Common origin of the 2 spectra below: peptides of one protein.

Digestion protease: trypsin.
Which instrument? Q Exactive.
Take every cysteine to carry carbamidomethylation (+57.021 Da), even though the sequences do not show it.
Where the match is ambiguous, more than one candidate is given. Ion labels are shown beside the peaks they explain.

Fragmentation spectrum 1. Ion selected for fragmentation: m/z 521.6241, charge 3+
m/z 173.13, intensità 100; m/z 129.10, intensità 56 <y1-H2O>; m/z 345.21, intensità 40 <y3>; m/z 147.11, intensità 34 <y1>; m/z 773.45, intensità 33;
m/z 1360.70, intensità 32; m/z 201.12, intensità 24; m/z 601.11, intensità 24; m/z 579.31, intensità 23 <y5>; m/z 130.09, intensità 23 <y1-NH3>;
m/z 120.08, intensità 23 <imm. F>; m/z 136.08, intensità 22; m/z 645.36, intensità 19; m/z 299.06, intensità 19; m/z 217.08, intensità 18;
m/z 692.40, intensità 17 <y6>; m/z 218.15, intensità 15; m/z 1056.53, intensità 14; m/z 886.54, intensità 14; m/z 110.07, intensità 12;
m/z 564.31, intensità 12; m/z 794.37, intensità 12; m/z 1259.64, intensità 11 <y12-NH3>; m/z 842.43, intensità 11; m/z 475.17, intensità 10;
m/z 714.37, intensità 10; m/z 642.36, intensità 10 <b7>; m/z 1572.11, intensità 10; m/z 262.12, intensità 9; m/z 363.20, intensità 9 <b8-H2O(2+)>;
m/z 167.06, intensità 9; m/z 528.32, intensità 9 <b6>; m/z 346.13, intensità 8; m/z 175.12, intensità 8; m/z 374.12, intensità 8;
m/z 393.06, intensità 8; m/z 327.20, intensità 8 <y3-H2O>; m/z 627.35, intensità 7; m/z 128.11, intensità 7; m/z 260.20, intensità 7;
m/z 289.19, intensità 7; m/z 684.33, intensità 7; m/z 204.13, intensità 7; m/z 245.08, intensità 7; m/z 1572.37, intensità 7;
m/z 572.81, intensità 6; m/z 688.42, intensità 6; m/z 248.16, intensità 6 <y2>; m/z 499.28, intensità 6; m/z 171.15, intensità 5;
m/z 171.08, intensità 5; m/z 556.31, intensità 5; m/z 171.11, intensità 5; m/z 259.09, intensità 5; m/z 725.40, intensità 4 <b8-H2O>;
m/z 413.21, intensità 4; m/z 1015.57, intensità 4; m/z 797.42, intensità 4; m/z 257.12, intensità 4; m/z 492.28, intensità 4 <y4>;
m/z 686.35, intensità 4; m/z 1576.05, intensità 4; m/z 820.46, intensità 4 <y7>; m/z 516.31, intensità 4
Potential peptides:
1) KTGLGANTQISFPTK (very strong)
Probably co-isolated: SLTDEEIKENLAAK/3 at m/z 520.94, with b2 201.12, y2 218.15, y3 289.19, y5 516.31, y6 645.36, y7 773.45, y8 886.54, y9 1015.57, y12 1360.70

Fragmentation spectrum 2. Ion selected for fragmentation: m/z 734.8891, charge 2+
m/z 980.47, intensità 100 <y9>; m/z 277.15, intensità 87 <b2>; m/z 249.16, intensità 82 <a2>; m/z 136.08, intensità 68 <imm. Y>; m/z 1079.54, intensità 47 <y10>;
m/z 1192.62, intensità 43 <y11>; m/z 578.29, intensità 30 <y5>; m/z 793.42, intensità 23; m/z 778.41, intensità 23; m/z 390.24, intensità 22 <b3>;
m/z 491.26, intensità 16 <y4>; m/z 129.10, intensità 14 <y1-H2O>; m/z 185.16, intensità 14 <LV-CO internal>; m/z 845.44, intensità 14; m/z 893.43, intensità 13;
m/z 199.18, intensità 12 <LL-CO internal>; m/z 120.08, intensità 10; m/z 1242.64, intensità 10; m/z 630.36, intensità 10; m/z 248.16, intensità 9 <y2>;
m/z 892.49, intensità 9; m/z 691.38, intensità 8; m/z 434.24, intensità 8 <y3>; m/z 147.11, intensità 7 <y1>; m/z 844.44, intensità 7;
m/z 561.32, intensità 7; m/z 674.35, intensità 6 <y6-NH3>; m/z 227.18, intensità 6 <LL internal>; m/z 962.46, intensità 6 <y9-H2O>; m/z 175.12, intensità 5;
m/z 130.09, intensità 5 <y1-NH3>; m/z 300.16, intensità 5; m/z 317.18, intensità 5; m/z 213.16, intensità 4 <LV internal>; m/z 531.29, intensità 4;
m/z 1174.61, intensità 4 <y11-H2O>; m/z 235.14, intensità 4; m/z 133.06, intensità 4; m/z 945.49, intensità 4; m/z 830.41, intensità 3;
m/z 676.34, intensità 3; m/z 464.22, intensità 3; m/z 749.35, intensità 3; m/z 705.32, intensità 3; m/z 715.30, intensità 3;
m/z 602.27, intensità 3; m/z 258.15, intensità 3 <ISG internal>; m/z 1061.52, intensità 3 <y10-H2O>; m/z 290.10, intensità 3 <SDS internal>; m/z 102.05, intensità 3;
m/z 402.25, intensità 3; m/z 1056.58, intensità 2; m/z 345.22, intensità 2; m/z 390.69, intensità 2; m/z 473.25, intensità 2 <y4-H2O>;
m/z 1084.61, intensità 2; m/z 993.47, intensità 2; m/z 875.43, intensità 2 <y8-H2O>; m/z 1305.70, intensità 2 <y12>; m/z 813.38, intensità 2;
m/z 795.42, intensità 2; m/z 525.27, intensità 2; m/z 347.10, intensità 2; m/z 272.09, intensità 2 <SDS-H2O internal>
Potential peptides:
1) YLLVSDSISGWTK (very strong)
Probably co-isolated: DCAVRPFFSGTAVYVENIR/3 at m/z 734.36, with y1 175.12, b3 347.10, y3 402.25, y4 531.29, b5 602.27, y5 630.36, y6 793.42, y7 892.49

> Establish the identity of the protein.
Uncharacterized protein (FUT82_15435, A0A0B7GUU1, Treponema phagedenis).

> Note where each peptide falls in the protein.
YLLVSDSISGWTK (318-330), KTGLGANTQISFPTK (699-713).

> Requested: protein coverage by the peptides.
Of the 964 residues in the protein, the peptides cover 28, or 3%.